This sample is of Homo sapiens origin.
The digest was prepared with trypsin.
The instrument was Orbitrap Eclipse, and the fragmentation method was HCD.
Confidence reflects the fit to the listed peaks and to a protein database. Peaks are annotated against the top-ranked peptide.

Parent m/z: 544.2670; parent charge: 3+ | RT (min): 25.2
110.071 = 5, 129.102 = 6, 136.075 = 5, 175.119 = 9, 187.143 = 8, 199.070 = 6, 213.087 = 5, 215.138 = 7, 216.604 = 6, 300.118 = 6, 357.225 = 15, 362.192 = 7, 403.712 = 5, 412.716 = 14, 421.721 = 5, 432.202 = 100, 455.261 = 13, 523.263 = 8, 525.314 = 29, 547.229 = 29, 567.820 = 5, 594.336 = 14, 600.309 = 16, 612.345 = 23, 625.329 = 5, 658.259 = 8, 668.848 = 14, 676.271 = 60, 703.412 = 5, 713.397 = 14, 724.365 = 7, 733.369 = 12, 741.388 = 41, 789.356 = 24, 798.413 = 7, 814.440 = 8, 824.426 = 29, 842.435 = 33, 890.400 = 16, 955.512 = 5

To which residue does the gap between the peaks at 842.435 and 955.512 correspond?
The peaks are 113.077 apart, matching leucine or isoleucine (L/I) with residue mass 113.084.

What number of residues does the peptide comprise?
14 residues.

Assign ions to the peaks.
432.20 → y3
676.27 → y5
741.39 → b7
842.44 → b8
547.23 → y4
824.43 → b8-H2O
525.31 → b5
789.36 → y6
612.35 → b6
890.40 → y7
357.23 → b3
412.72 → b8-H2O^2
713.40 → a7
594.34 → b6-H2O
175.12 → y1
814.44 → a8
187.14 → internal TL-CO
658.26 → y5-H2O
215.14 → internal TL
724.37 → b7-NH3
362.19 → b7-H2O^2
216.60 → y3^2
421.72 → b8^2
213.09 → internal DP
955.51 → b9

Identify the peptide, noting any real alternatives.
{"RVTPASETLEDPC[Carbamidomethyl]R": "very strong, 99%"}

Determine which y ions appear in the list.
y1, y3, y4, y5, y6 and y7.

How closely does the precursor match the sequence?
By calculation the m/z is 544.2666, which means an error of +0.7 ppm.